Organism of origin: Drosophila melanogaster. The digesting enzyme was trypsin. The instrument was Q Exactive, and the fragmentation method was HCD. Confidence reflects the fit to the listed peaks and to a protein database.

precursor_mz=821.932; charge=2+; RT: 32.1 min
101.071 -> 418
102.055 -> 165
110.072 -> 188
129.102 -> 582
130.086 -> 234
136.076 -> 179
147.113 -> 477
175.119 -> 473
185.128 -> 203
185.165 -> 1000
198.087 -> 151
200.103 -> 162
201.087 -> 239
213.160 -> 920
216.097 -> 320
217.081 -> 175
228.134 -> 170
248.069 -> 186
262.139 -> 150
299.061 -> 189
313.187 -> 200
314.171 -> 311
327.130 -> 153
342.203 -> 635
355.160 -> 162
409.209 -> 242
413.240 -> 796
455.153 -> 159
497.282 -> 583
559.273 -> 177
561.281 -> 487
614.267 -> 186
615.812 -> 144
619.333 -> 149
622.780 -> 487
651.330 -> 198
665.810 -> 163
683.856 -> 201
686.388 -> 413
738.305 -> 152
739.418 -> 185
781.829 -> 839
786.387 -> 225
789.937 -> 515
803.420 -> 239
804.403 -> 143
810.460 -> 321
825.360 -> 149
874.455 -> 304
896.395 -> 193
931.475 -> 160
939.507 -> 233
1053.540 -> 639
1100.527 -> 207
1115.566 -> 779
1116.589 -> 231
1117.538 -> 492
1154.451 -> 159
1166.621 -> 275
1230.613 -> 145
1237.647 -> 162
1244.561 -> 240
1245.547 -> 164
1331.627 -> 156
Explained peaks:
imm(E) 102.055
y1 175.119
a2 185.165
b2 213.160
internal-IEA 314.171
b3 342.203
b4 413.240
y5-CH4SO 497.282
y10^2+ 559.273
y5 561.281
y11^2+ 615.812
y12-CH4SO^2+ 619.333
y12^2+ 651.330
y7-CH4SO 739.418
y7-NH3 786.387
prec-CH4SO^2+ 789.937
y7 803.420
y8-CH4SO 810.460
y8 874.455
y10-CH4SO 1053.540
y10-NH3 1100.527
y10 1117.538
y11-CH4SO 1166.621
y11 1230.613
Likeliest peptide: VIEAINEANKPM[Oxidation]AAR
Assignment confidence: confident, 99%
Modifications: oxidation on M12
Theoretical neutral mass: 1641.8508 Da
Matched intensity: 49%
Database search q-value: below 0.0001
Protein: GH10002p (Dmel\CG6013, Q9VE08)
Residues: 106-120
Residues whose order the peaks leave open: V1-I2, N6-E7, N9-K10, P11-A14